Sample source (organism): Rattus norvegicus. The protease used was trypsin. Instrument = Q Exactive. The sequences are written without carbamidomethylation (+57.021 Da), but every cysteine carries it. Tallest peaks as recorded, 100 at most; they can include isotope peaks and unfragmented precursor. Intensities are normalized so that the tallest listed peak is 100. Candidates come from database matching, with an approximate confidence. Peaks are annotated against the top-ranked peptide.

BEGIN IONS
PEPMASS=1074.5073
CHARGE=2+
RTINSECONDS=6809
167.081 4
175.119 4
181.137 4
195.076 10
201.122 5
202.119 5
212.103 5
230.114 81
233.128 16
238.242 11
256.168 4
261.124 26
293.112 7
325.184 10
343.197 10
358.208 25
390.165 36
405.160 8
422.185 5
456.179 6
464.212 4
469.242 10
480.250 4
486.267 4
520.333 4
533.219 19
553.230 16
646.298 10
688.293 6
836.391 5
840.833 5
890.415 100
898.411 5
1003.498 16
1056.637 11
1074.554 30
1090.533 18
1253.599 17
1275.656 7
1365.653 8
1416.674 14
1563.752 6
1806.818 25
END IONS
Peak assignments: 201.12 is int. SL | 202.12 is a2 | 212.10 is b2-H2O | 230.11 is b2 | 233.13 is int. PY-CO | 261.12 is int. PY | 293.11 is int. YE | 325.18 is b3-H2O | 343.20 is b3 | 358.21 is y3 | 390.17 is int. PYE | 405.16 is int. PFC | 456.18 is int. YEY | 469.24 is y4-NH3 | 486.27 is y4 | 533.22 is int. PFCQ | 553.23 is int. PYEY | 646.30 is y5 | 890.42 is y7 | 1003.50 is y8 | 1090.53 is y9 | 1253.60 is y10
Rank 1: TQLPYEYYSLPFCQPNK (near certain)
Chemical formula: C100H142N22O29S | Monoisotopic mass: 2147.0034 Da | Error: -1.5 ppm | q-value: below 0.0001 | Protein: Transmembrane 9 superfamily member 4 (Tm9sf4, Q4KLL4) | Location: 52-68 | Species: Rattus norvegicus | Measured neutral mass: 2147.000 Da | Order not fixed by the main ion series: T1-Q2, P4-Y7, P11-F12, P15-K17